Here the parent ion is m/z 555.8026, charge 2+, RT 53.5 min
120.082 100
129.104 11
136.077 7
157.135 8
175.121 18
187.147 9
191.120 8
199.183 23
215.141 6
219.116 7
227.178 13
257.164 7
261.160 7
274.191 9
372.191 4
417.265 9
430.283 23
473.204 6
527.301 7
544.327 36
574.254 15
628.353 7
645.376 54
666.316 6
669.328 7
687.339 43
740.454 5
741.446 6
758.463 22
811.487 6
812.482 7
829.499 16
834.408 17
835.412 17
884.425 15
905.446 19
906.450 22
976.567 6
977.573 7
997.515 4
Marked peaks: 261.16 is y(2), 666.32 is y(5), 884.43 is y(7), 997.52 is y(8), 227.18 is b(2), 129.10 is y(1)-H2O, 372.19 is y(3)-H2O, 199.18 is a(2), 120.08 is F immonium
Ranked matches:
1. LLAFFEENK (99%)
Modifications: none
Molecular formula: C53H79N11O15
Monoisotopic mass: 1109.5757 Da
Precursor mass error: +13.4 ppm
Intensity explained: 30%
Bond coverage: 4 of 8
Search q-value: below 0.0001
Measured neutral mass: 1109.591 Da
Order taken from the database: A3-F4, F5-E7, N8-K9
Probable second peptide in the scan: KGGDDTLFALTNGVVR, 3+, precursor 554.97. Ions: 175.12 is y(1), 274.19 is y(2), 430.28 is y(4), 473.20 is b(5), 544.33 is y(5), 574.25 is b(6), 645.38 is y(6), 687.34 is b(7), 758.46 is y(7), 829.50 is y(8), 834.41 is b(8), 905.45 is b(9), 976.57 is y(9)

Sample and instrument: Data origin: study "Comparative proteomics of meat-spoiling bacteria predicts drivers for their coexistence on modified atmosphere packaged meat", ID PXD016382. The sample: material: bacterial cells; medium: meat simulation medium; time: exponential growth phase. Proteins were proteolysed with trypsin. Instrument: Q Exactive HF-X, HCD.